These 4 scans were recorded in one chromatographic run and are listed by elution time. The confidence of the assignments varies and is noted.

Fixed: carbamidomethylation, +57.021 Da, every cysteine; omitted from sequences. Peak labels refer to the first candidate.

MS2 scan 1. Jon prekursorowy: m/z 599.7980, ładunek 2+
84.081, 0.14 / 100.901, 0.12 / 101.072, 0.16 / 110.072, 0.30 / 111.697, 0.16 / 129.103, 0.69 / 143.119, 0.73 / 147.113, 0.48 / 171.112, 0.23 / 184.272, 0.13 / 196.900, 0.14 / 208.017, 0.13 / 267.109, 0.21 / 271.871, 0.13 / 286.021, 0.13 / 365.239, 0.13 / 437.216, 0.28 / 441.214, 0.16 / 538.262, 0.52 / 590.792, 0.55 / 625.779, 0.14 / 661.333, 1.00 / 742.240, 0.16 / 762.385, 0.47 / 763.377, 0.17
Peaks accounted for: 147.11 y1 +K, 661.33 y6, 762.39 y7 +T, 171.11 b2 +AV, 437.22 b4 +EH, 538.26 b5 +T, 129.10 y1-H2O, 441.21 y8-H2O(2+), 143.12 a2, 590.79 precursor-H2O(2+), 267.11 EH internal, 84.08 immonium K-NH3, 101.07 immonium Q, 110.07 immonium H
Peptide matches:
1. AVEHTPMSAQK (prob. 0.90)
Monoisotopic mass: 1197.5812 Da | Cleavages seen: 4 of 10 | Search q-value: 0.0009 | Order not fixed by the main ion series: A1-V2, E3-H4, P6-Q10

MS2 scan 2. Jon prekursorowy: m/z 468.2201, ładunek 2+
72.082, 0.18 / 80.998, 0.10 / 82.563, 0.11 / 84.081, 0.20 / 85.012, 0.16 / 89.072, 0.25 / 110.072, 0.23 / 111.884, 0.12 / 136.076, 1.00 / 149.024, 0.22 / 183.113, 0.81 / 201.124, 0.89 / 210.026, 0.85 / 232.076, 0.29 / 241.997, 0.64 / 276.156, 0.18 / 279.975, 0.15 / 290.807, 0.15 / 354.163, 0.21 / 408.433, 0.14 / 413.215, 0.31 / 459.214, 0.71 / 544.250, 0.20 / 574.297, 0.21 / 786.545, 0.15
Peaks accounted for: -
Peptide matches: not identified

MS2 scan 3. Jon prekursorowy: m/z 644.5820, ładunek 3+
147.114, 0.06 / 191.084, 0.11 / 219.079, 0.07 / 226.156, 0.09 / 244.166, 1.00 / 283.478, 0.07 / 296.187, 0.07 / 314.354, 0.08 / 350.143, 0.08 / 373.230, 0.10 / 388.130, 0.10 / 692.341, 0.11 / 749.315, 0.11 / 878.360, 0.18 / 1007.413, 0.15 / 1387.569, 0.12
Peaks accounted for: 147.11 y1 +K, 244.17 y2 +P, 749.32 y6, 878.36 y7 +E, 1007.41 y8 +E, 219.08 b2 +MS, 226.16 y2-H2O, 191.08 a2
Peptide matches:
1. MSESQSM[Oxidation]QEEM[Oxidation]QDDPK (prob. 0.65)
2. M[Oxidation]SESQSMQEEM[Oxidation]QDDPK (prob. 0.20)

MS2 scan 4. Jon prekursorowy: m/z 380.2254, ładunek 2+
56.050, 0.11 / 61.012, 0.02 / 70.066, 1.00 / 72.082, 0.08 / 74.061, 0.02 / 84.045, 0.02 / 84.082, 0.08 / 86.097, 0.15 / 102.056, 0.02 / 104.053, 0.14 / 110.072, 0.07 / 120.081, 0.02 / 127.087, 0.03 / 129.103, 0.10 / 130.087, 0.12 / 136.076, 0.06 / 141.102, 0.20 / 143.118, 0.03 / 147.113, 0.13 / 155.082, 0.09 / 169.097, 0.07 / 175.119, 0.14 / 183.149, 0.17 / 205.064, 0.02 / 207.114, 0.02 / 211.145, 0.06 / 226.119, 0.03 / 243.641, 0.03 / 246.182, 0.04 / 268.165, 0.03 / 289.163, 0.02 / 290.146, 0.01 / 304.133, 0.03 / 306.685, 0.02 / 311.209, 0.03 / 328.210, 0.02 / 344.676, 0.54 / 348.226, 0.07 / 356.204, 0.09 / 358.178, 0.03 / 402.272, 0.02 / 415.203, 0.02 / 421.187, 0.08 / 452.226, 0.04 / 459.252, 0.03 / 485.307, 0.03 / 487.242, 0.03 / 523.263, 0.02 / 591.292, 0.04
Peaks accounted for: -
Peptide matches: no confident match

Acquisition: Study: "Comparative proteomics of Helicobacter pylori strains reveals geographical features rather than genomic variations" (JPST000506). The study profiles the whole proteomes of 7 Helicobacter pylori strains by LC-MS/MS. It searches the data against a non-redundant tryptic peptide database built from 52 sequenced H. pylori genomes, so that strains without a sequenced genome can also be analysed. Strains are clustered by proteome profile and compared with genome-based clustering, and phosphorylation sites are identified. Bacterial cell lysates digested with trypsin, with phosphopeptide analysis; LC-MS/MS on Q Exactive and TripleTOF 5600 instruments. Conditions of this sample: organism: Helicobacter pylori. The sample was digested using trypsin.